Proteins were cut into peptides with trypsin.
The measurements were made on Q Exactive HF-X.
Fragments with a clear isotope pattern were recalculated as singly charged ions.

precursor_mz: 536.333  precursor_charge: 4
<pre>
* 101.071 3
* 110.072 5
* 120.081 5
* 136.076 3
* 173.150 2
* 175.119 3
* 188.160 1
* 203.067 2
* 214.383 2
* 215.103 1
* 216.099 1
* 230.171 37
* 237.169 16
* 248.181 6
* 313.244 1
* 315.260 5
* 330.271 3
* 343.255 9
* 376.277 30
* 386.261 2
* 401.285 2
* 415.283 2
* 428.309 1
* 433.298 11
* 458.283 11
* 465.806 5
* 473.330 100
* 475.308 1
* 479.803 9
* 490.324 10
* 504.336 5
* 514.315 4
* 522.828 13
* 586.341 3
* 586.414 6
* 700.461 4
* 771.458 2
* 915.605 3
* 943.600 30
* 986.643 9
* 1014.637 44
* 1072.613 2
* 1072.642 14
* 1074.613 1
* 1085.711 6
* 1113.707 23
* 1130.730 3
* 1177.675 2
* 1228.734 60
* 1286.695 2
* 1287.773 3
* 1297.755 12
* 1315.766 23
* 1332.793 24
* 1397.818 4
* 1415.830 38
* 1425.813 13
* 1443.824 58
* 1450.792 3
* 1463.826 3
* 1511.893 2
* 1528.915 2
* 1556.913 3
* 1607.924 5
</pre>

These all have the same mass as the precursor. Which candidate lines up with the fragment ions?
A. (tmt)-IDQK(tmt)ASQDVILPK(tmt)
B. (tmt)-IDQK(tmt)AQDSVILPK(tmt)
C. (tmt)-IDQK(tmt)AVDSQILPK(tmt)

Selected: C, (tmt)-IDQK(tmt)AVDSQILPK(tmt). The b and y ion matches total 11 for A, 11 for B and 14 for C.

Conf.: near certain
Fragment ions:
| m/z | ion |
|---|---|
| 473.33 | y2 |
| 1228.73 | b7 |
| 1443.82 | b9 |
| 1014.64 | b5 |
| 1415.83 | a9 |
| 230.17 | tag ion |
| 376.28 | y1 |
| 943.60 | b4 |
| 1113.71 | b6 |
| 1315.77 | b8 |
| 237.17 | y2 2+ |
| 1425.81 | b9-H2O |
| 1297.76 | b8-H2O |
| 458.28 | b2 |
| 343.26 | b1 |
| 986.64 | a5 |
| 586.41 | y3 |
| 1085.71 | a6 |
| 315.26 | a1 |
| 101.07 | imm. Q |
| 586.34 | b3 |
| 1287.77 | a8 |
| 1556.91 | b10 |
| 915.61 | a4 |
| 1528.92 | a10 |
| 203.07 | int(DS) |
| 215.10 | int(VD) |
| 216.10 | int(SQ) |